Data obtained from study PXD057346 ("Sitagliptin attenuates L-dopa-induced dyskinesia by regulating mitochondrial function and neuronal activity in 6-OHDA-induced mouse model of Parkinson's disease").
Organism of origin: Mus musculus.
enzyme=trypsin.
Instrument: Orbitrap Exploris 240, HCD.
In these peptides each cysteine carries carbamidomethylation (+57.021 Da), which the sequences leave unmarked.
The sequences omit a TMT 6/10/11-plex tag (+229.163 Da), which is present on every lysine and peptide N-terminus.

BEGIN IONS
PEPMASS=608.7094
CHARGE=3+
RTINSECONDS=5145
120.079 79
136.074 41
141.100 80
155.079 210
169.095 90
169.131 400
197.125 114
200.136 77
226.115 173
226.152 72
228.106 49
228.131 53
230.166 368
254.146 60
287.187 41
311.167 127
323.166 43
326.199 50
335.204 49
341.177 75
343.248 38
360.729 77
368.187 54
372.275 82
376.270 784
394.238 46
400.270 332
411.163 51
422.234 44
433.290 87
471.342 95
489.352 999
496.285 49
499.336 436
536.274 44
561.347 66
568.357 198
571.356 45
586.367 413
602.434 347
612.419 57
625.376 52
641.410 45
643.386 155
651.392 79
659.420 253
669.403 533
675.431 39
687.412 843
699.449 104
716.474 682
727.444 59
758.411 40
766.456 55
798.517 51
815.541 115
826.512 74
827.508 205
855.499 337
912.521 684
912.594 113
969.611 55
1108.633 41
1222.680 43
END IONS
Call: GLVSTPAGPVNLLK [0.99]
Molecular formula: C78[13C]8H148N18[15N]2O22 | Calculated monoisotopic mass: 1823.1286 Da | Error: -12.2 ppm | Matched intensity: 87% | Cleavages seen: 12 of 13 | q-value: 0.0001 | Species: Mus musculus | Observed mass: 1823.106 Da | Order not fixed by the main ion series: P6-A7
Interpreted peaks:
ion	m/z
y2	489.352
b5	687.412
y1	376.270
b8	912.521
y4	716.474
b5-18	669.403
b3	499.336
b4	586.367
int. PV-28	169.131
cleaved tag	230.166
y3	602.434
b7	855.499
b2	400.270
a5	659.420
int. GP	155.079
a7	827.508
b4-18	568.357
int. PAG	226.115
int. PVN	311.167
y5	815.541
int. PV	197.125
y6	912.594
y4-17	699.449
a3	471.342
int. PA	169.095
a2	372.275
int. PA-28	141.100
int. NL-28	200.136
int. GPV	254.146
y7	969.611
b6-18	766.456
int. GPVN	368.187
int. NL	228.131
y5-17	798.517
int. PAGPV	422.234
int. PAGPVN	536.274
b11	1222.680
int. PAGP	323.166
b1	287.187
b10	1108.633